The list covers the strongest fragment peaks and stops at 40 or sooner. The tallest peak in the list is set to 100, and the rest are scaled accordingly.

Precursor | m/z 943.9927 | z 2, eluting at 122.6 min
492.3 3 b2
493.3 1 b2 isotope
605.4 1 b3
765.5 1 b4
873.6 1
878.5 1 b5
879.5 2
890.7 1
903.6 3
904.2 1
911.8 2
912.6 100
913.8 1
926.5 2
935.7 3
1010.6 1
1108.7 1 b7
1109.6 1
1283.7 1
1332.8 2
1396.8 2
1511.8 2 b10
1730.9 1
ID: [+229.1629]-FDLC[+57.0215]LTEQQM[+15.9949]K[+229.1629] (prob. 90%)
Modified residues: a TMT 6/10/11-plex tag on the N-terminus, carbamidomethylation on C4, oxidation on M10 and a TMT 6/10/11-plex tag on K11
Chemical formula: C76[13C]8H137N17[15N]2O25S2
Calculated monoisotopic mass: 1885.9684 Da
Error: +1.3 ppm
Matched intensity: 8%
Bonds covered: 6 of 10
Protein: Large ribosomal subunit protein bL19m (MRPL19, P49406)
Organism: Homo sapiens
Precursor neutral mass: 1885.971 Da

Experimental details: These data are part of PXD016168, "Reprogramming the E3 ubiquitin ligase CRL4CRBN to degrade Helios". Material from Homo sapiens was analysed. For digestion, trypsin was used. Spectra were acquired by CID fragmentation; the instrument was Orbitrap Fusion Lumos. Expect fragment mass errors of up to 0.5 m/z.